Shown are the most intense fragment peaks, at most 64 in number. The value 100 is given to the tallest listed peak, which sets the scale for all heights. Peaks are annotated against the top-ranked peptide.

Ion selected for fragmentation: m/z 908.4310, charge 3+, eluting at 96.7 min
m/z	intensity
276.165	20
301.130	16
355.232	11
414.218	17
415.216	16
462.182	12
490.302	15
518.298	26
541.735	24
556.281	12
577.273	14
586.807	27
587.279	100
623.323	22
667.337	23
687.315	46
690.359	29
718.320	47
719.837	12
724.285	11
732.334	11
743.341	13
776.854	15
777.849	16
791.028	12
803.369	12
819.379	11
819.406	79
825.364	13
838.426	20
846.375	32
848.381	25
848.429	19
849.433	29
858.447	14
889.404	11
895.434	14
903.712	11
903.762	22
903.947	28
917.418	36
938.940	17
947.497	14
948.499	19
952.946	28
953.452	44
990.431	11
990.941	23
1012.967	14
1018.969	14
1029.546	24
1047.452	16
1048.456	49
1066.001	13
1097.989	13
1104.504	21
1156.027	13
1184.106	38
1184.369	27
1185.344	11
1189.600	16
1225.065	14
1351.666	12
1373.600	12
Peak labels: 587.279 (y5), 718.320 (y6), 846.375 (y7), 917.418 (y8), 1048.456 (y9), 1373.600 (y12), 687.315 (y12 2+), 952.946 (y17 2+), 301.130 (b2), 414.218 (b3), 577.273 (b4), 690.359 (b5), 819.406 (b6), 1029.546 (b8), 462.182 (int(MAQM)), 953.452 (y17 2+ iso1)
Best candidate: NWLYLEPIFSSPDIMAQMPEEGR [0.99]
Precursor mass error: -2.2 ppm | Order not fixed by the main ion series: N1-W2, P7-I8, F9-S11, P12-I14, P19-R23

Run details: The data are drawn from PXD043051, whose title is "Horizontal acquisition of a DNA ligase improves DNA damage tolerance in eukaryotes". Sample organism: Adineta vaga. Digest: trypsin. What were the spectra measured on? timsTOF Pro.